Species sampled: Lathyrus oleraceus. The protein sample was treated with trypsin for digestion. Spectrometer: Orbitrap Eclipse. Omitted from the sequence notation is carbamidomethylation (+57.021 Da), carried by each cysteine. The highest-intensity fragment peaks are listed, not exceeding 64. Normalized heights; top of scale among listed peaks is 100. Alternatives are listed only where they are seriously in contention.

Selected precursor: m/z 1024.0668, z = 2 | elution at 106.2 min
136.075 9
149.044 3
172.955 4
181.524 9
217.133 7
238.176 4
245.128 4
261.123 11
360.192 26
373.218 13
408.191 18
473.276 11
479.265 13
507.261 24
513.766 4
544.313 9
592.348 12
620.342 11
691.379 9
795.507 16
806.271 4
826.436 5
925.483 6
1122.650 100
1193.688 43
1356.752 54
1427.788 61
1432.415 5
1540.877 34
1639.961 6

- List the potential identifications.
  FPYVIAYAPTEPLLVPTR
Estimated confidence: 99%

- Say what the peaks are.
  1122.65 → y10
1427.79 → y13
1356.75 → y12
1193.69 → y11
1540.88 → y14
360.19 → int(PYV)
507.26 → b4
408.19 → b3
795.51 → y7
373.22 → y3
479.27 → a4
592.35 → a5
261.12 → int(PY)
473.28 → int(PYVI)
620.34 → b5
544.31 → int(PYVIA)
136.08 → imm. Y
691.38 → b6
217.13 → a2
925.48 → b8
245.13 → b2

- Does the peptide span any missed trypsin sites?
  It has none.

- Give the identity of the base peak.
  Ion: y10. m/z: 1122.650. Corresponds to the last 10 residues (PTEPLLVPTR), charge 1+.

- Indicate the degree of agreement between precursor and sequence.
  Theoretical m/z 1024.0668; mass error 0.0 ppm.

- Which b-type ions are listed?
  b2, b3, b4, b5, b6 and b8.